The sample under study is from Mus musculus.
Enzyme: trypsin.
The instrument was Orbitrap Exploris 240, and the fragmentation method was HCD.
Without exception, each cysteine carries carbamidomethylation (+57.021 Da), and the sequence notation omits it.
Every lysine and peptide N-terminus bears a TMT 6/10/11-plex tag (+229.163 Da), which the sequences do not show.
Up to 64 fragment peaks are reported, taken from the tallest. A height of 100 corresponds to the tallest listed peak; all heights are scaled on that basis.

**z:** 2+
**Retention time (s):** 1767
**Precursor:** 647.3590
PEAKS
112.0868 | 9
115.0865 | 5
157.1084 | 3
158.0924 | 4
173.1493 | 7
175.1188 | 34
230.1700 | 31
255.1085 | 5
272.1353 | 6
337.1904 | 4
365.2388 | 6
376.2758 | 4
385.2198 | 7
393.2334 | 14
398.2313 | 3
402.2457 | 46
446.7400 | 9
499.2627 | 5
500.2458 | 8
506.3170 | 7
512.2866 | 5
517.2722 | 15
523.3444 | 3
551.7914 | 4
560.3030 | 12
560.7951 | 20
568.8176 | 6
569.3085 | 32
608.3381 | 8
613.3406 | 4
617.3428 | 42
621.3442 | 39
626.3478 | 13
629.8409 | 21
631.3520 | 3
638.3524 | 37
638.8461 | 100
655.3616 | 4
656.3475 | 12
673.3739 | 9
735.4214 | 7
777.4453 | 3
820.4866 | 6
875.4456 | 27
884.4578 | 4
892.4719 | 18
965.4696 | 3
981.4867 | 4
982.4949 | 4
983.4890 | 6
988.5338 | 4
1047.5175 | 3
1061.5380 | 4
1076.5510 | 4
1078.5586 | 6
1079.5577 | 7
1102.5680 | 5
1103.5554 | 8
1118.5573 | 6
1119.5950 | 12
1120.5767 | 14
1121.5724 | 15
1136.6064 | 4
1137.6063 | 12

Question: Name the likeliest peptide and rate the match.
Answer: {"YLDRDLNR": "near certain, 99%"}

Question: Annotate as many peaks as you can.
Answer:
  112.09 imm. R-NH3
  157.11 y1-H2O
  158.09 y1-NH3
  175.12 y1
  230.17 whole tag
  272.14 y2-NH3
  337.19 y5(2+)
  365.24 a1
  385.22 y3-NH3
  393.23 b1
  402.25 y3
  446.74 b5(2+)
  499.26 y4-H2O
  500.25 y4-NH3
  506.32 b2
  517.27 y4
  551.79 b7-NH3(2+)
  560.30 b7(2+)
  621.34 b3
  638.35 precursor-H2O(2+)
  638.85 precursor-NH3(2+)
  655.36 y5-H2O
  656.35 y5-NH3
  673.37 y5
  777.45 b4
  875.45 b5-NH3
  884.46 y7-NH3
  892.47 b5
  988.53 b6-NH3
  1102.57 b7-NH3
  1119.60 b7